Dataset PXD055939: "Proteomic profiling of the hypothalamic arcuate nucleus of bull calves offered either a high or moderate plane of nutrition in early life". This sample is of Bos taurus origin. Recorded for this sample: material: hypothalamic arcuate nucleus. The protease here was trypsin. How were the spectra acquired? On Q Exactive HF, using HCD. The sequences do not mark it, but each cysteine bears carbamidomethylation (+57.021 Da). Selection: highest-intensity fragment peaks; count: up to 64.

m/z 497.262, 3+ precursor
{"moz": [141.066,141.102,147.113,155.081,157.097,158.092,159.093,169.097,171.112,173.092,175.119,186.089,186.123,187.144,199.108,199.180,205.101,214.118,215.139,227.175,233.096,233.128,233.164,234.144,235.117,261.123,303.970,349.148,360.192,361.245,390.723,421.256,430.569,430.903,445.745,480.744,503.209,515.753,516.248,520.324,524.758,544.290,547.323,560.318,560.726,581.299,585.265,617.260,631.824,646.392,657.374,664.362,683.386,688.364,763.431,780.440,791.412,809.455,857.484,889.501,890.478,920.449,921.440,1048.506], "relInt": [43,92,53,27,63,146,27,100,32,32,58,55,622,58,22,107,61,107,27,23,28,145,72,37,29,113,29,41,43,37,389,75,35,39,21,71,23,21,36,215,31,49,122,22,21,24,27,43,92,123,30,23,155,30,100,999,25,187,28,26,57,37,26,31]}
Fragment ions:
y1 147.113
a2 173.092
y11^3 430.569
y11^3 isotope 430.903
y4 544.290
y5 657.374
y7 857.484
Match: EAPTAYSLLIM[+15.9949]HK [good]
Molecular formula: C67H108N16O20S
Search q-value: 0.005
Species: Bos taurus
Stretches of unproven order: E1-A2, P3-Y6, S7-L8, I10-H12
Another precursor seems to contribute: NVPYVFVR (2+), giving y1 175.119, b2 214.118, y3 421.256, y4 520.324, y5 683.386, y6 780.440